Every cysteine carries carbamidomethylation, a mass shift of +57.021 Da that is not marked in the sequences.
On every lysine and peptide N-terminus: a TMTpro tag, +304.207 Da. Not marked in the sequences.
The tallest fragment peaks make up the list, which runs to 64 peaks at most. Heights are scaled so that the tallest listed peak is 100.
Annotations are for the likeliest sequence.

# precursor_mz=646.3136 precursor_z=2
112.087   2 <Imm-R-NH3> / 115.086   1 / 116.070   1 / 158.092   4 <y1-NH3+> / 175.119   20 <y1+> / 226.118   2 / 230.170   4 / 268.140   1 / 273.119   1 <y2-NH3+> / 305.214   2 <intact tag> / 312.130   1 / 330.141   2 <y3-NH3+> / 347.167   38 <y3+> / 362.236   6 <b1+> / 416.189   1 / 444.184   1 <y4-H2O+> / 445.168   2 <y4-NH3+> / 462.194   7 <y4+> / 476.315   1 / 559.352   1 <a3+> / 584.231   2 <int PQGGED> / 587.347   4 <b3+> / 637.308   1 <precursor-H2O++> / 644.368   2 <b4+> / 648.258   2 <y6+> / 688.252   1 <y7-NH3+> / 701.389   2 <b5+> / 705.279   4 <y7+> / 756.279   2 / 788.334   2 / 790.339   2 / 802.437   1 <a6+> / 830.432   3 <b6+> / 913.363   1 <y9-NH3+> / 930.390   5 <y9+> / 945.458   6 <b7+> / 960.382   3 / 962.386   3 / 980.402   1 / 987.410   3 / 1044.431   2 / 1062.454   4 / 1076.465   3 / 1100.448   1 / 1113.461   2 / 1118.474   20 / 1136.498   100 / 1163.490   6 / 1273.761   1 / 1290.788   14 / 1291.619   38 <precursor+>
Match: GPQGGEDGDR (almost certain)
Formula: C45[13C]7H83N15[15N]2O21; Precursor mass error: +0.1 ppm; Explained intensity: 47%; Backbone bonds with an ion: 7 of 9; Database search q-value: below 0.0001; From protein: Corrinoid adenosyltransferase MMAB (Mmab, Q9D273); Location: 30-39

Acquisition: The origin of the sample is Mus musculus. Sample conditions: material: chondrocytes; extract: total protein (unenriched); fraction: 06. Protein digestion was performed with trypsin. Measurements were performed with Orbitrap Fusion Lumos as the instrument.